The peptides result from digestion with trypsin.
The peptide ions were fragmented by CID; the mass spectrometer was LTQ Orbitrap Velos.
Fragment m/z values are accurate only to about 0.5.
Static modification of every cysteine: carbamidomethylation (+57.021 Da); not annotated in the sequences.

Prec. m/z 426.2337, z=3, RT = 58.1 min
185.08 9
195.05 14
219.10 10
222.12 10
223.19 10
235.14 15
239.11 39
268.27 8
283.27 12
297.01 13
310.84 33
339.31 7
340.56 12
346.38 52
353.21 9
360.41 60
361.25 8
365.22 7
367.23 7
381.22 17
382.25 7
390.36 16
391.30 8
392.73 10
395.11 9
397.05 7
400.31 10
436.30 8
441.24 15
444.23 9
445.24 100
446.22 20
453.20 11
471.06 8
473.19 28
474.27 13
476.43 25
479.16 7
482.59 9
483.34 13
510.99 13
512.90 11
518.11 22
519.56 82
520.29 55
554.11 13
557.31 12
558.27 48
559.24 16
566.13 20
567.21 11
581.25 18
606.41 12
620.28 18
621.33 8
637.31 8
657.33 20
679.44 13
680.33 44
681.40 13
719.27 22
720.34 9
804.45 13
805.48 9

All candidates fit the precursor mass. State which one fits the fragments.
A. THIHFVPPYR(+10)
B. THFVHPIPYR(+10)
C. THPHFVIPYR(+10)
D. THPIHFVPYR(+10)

Select C (THPHFVIPYR(+10)). Series b and y, matched ions: 6 for A, 10 for B, 14 for C and 8 for D.

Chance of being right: 0.99
Ions assigned:
185.08	y1
239.11	b2
310.84	b5^2
360.41	b6^2
445.24	y3
446.22	y3 iso1
473.19	b4
519.56	y8^2
558.27	y4
559.24	y4 iso1
620.28	b5
621.33	b5 iso1
657.33	y5
719.27	b6
720.34	b6 iso1
804.45	y6